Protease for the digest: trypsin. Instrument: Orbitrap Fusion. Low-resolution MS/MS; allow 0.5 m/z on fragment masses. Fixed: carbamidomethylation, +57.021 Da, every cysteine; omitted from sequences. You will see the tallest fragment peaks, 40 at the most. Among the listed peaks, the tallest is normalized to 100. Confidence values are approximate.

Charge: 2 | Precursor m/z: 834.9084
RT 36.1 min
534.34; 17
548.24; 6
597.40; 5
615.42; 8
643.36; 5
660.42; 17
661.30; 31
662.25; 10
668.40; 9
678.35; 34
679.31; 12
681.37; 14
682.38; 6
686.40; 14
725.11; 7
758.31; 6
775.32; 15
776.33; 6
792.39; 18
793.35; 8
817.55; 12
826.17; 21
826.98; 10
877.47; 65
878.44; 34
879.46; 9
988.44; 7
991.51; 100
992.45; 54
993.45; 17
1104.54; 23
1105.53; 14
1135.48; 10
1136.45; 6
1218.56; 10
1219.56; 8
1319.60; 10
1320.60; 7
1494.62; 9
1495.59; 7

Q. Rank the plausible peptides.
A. GYETNINPVFDMLR
P(correct): 99%
Lower-ranked matches: none found

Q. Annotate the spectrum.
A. y8 at 991.51, y7 at 877.47, y8+i at 992.45, b6 at 678.35, y7+i at 878.44, b6-NH3 at 661.30, y9 at 1104.54, parent-H2O²⁺ at 826.17, b7 at 792.39, y11²⁺ or b6-H2O at 660.42, y4 at 534.34, b7-NH3 at 775.32, y9+i at 1105.53, y5 at 681.37, b6+i at 679.31, b6-NH3+i at 662.25, y11 at 1319.60, y10 at 1218.56, b10 at 1135.48, b13 at 1494.62, b7+i at 793.35, y10+i at 1219.56, b13+i at 1495.59, y11+i at 1320.60, y12²⁺ at 725.11, b9 at 988.44, b10+i at 1136.45, b5-NH3 at 548.24, y5+i at 682.38, b7-NH3+i at 776.33